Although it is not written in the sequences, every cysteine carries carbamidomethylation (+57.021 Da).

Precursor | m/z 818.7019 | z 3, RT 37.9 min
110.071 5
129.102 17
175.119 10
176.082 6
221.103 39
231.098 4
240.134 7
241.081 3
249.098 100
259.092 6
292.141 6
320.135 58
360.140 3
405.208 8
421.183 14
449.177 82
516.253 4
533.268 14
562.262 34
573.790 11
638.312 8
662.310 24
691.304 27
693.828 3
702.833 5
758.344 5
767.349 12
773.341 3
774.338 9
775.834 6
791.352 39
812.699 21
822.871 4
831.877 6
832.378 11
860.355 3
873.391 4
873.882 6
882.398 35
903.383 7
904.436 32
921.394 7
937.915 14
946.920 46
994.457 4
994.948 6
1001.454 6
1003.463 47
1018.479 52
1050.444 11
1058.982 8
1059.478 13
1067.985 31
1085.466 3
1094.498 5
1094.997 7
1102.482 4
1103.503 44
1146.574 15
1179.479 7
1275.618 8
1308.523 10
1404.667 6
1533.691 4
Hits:
1) [-17.0265]-QHAELETEEEEKNLEEQTER (confidence 0.99)
Modifications: cyclisation to pyroglutamate on the N-terminus | Theoretical neutral mass: 2453.0830 Da | Precursor mass error: +0.3 ppm | Intensity explained: 96% | Protein match: G protein-activated inward rectifier potassium channel 2 (KCNJ6, P48051) | Position in protein: 391-410 | Organism: Homo sapiens | Precursor neutral mass: 2453.084 Da | Residues whose order the peaks leave open: Q1-H2, T18-E19
Peaks accounted for:
ion	m/z
immonium H	110.07
y1	175.12
a2	221.10
int. ET	231.10
int. EE-H2O	241.08
b2	249.10
int. EE	259.09
a3	292.14
b3	320.14
int. ETE	360.14
y3	405.21
a4	421.18
b4	449.18
y4	533.27
b5	562.26
y9++	573.79
y10++	638.31
y5	662.31
b6	691.30
y11-H2O++	693.83
y11++	702.83
y12-H2O++	758.34
y12++	767.35
y6-H2O	773.34
b7-H2O	774.34
b13++	775.83
y6	791.35
precursor-H2O+++	812.70
y13-H2O++	822.87
y13++	831.88
b14++	832.38
y14-H2O++	873.39
y14-NH3++	873.88
y14++	882.40
b8-H2O	903.38
y7	904.44
b8	921.39
y15-H2O++	937.92
y15++	946.92
y16-H2O++	994.46
y16-NH3++	994.95
y8-NH3	1001.45
y16++	1003.46
y8	1018.48
b9	1050.44
y17-H2O++	1058.98
y17-NH3++	1059.48
y17++	1067.99
y18-H2O++	1094.50
y18-NH3++	1095.00
y18++	1103.50
y9	1146.57
b10	1179.48
y10	1275.62
b11	1308.52
y11	1404.67
y12	1533.69

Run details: Sample from Homo sapiens. MS2 fragmentation method: HCD.